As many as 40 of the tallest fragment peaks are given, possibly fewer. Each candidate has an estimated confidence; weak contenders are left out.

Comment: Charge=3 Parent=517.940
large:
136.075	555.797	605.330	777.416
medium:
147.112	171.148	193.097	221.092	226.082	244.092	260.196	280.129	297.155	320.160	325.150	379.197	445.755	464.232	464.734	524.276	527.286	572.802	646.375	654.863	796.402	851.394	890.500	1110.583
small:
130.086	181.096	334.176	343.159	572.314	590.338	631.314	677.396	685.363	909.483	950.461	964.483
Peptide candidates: {"ENVVGYLMEKEIK": "99%"}
Chemical formula: C69H114N16O22S
Calculated monoisotopic mass: 1550.8014 Da
Backbone bonds with an ion: 9 of 12
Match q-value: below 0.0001
Precursor neutral mass: 1550.798 Da
Order not shown by the fragments: E1-N2, E9-E11
Ion assignments: 555.797 [y9++], 605.330 [y10++], 777.416 [y6], 136.075 [immonium Y], 890.500 [y7], 325.150 [b3-H2O], 226.082 [b2-H2O], 260.196 [y2], 445.755 [y7++], 646.375 [y5], 193.097 [int(GY-CO)], 654.863 [y11++], 244.092 [b2], 1110.583 [y9], 147.112 [y1], 527.286 [y8++], 320.160 [int(VGY)], 221.092 [int(GY)], 334.176 [int(GYL)], 130.086 [y1-NH3], 343.159 [b3]

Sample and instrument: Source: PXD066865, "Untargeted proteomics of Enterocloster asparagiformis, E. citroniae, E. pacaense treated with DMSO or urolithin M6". The digest was prepared with trypsin. The instrument in this experiment was Orbitrap Fusion.